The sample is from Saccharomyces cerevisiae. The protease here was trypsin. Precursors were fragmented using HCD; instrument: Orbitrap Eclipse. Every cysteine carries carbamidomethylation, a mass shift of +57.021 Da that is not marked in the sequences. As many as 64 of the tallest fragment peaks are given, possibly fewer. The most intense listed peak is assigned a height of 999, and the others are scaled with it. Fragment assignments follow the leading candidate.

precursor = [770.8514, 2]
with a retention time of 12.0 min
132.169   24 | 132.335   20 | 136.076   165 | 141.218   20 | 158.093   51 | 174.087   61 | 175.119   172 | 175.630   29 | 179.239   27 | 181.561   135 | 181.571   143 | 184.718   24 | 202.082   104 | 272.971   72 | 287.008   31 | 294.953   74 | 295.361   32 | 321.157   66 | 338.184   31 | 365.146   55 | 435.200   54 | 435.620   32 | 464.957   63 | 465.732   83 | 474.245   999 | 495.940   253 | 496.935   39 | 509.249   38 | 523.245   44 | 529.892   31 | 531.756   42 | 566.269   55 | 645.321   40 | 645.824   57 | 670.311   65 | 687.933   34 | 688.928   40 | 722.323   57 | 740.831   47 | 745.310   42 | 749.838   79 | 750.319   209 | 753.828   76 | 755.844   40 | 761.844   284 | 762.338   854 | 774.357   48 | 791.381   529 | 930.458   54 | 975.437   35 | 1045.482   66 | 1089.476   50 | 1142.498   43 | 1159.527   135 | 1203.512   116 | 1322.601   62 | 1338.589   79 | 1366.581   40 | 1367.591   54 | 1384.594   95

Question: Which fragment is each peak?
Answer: 175.12: y1 +R, 338.18: y2 +Y, 509.25: y4 +GN, 566.27: y5 +G, 791.38: y7 +PQ, 474.25: y8++ +R, 531.76: y9++ +D, 670.31: y11++ +YN, 202.08: b2 +NS, 365.15: b3 +Y, 750.32: b6 +NDR, 975.44: b8 +PQ, 1089.48: b10 +GG, 1203.51: b11 +N, 1366.58: b12 +Y, 158.09: y1-NH3, 321.16: y2-NH3, 435.20: y3-NH3, 774.36: y7-NH3, 930.46: y8-NH3, 465.73: y8-NH3++, 1045.48: y9-NH3, 523.25: y9-NH3++, 1159.53: y10-NH3, 1322.60: y11-NH3, 174.09: a2, 722.32: a6, 1338.59: a12, 761.84: precursor-H2O++, 762.34: precursor-NH3++, 136.08: imm. Y, 1367.59: b12 M+1

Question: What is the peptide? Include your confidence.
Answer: NSYNDRPQGGNYR
How sure: 99%
Other contenders: none